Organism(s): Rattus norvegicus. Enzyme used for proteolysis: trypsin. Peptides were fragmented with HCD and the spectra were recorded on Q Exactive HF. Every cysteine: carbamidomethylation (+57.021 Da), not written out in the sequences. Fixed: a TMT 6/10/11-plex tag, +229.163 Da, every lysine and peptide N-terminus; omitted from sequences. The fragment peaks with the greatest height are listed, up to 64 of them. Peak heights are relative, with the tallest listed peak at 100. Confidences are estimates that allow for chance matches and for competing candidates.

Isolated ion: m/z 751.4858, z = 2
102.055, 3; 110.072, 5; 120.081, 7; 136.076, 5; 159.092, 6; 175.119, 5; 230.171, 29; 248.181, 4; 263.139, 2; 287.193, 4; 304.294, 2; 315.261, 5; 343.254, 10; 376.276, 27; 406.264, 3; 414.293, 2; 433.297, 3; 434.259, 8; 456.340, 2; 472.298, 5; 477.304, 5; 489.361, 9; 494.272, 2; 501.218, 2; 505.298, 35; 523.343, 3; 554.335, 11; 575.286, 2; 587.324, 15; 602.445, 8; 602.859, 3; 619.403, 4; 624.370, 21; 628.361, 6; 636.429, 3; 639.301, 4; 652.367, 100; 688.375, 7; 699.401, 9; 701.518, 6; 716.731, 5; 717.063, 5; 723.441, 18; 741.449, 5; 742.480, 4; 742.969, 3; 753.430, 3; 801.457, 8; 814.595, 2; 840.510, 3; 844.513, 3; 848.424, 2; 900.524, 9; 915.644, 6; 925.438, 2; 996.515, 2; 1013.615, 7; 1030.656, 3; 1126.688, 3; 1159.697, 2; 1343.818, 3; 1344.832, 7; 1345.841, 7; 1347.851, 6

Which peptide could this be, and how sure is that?
LEDTIVLIK
Confidence: 0.99
Other contenders: n/a

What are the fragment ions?
| m/z | ion |
|---|---|
| 376.276 | y1 |
| 489.361 | y2 |
| 602.445 | y3 |
| 701.518 | y4 |
| 814.595 | y5 |
| 915.644 | y6 |
| 343.254 | b1 |
| 472.298 | b2 |
| 587.324 | b3 |
| 688.375 | b4 |
| 801.457 | b5 |
| 900.524 | b6 |
| 1013.615 | b7 |
| 1126.688 | b8 |
| 315.261 | a1 |
| 742.480 | p-H2O 2+ |
| 742.969 | p-NH3 2+ |
| 102.055 | imm E |
| 230.171 | cleaved tag |

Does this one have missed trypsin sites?
None present.

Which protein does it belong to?
Protein arginine N-methyltransferase 3 (Prmt3, O70467), residues 299 to 307; it is shared, with other genes numbering 1.

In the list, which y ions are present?
y1, y2, y3, y4, y5 and y6.